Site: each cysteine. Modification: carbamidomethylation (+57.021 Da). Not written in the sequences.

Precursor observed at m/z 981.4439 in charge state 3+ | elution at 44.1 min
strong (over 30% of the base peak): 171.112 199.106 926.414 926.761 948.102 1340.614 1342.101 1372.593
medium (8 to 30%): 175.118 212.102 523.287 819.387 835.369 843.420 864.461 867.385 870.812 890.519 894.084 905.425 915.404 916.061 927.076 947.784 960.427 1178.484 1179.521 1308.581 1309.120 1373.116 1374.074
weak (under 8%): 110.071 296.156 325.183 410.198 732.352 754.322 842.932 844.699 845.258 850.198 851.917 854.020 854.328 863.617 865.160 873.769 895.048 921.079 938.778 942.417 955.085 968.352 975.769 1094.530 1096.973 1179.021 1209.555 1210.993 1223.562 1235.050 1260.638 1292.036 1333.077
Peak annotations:
mz,ion
171.112,a2
199.106,b2
1372.593,y22^2+
175.118,y1
915.404,y22^3+
819.387,y7
523.287,b5
732.352,y6
1094.530,y9
1096.973,b18-18^2+
296.156,b3
325.183,internal-PNL
1223.562,y10
975.769,precursor-17^3+
110.071,immonium H
410.198,b4
Top candidate: TPPNLYMTFQPEHM[Dioxidation]EQFSPM[Oxidation]EALR
ID confidence: 0.25
Other candidates: TPPNLYM[Dioxidation]TFQPEHMEQFSPM[Oxidation]EALR (prob. 0.15); anything else (prob. 0.60)
The site of the modification is ambiguous.

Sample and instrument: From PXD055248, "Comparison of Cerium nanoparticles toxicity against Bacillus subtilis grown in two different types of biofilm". Species: Bacillus subtilis. Cell pellets lysed in urea/CTAB buffer, proteins embedded in photopolymerised polyacrylamide plugs, reduced, alkylated, in-gel trypsin digestion; nanoLC C18 (nanoACQUITY) coupled to Q Exactive Plus, positive mode, top-10 data-dependent HCD. Protease used: trypsin.